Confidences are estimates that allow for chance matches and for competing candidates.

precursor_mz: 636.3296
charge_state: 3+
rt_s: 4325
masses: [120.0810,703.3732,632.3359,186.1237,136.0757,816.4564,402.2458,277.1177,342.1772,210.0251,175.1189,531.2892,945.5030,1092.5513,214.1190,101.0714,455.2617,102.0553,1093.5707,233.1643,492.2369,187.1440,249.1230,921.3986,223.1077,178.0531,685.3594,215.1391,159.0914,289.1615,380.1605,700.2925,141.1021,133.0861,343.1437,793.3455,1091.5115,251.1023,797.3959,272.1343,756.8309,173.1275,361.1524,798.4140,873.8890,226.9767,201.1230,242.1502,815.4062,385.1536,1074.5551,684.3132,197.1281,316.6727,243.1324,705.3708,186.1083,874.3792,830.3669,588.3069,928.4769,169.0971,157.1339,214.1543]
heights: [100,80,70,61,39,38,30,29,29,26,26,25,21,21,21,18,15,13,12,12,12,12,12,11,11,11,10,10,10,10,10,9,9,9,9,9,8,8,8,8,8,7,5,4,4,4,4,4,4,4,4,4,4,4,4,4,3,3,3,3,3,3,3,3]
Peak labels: y1 +R = 175.1189, y2 +N = 289.1615, y3 +L = 402.2458, y4 +E = 531.2892, y5 +T = 632.3359, y5²⁺ = 316.6727, y6 +A = 703.3732, y7 +I = 816.4564, y8 +E = 945.5030, b2 +NV = 214.1190, b3 +Q = 342.1772, b4 +I = 455.2617, b7 +C(+57.02)SI = 815.4062, b9 +FE = 1091.5115, y2-NH3 = 272.1343, y6-H2O = 685.3594, y8-NH3 = 928.4769, y9-H2O = 1074.5551, b6-H2O = 684.3132, b7-H2O = 797.3959, a2 = 186.1237, internal-SI-CO = 173.1275, internal-SI = 201.1230, internal-QI-CO = 214.1543, internal-EI-CO = 215.1391, internal-QI = 242.1502, internal-EI = 243.1324, internal-FE-CO = 249.1230, internal-FE = 277.1177, internal-IC(+57.02)S-H2O = 343.1437, internal-IC(+57.02)S = 361.1524, Q immonium = 101.0714, E immonium = 102.0553, F immonium = 120.0810
Possible sequences:
1. NVQIC(+57.02)SIFEIATELNR, 99%
Modified residues: carbamidomethylation on C5 | Backbone bonds with an ion: 12 of 15 | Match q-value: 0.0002 | From protein: Dihydrolipoamide acetyltransferase component of pyruvate dehydrogenase complex (DBT, A0ABI7YYP4) | Protein's organism: Felis catus | Order taken from the database: N1-V2, C5-I7

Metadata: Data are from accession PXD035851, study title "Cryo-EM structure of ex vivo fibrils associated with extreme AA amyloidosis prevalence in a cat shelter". Taxon: Felis catus. Digest: trypsin. Run on Q Exactive, fragmented with HCD.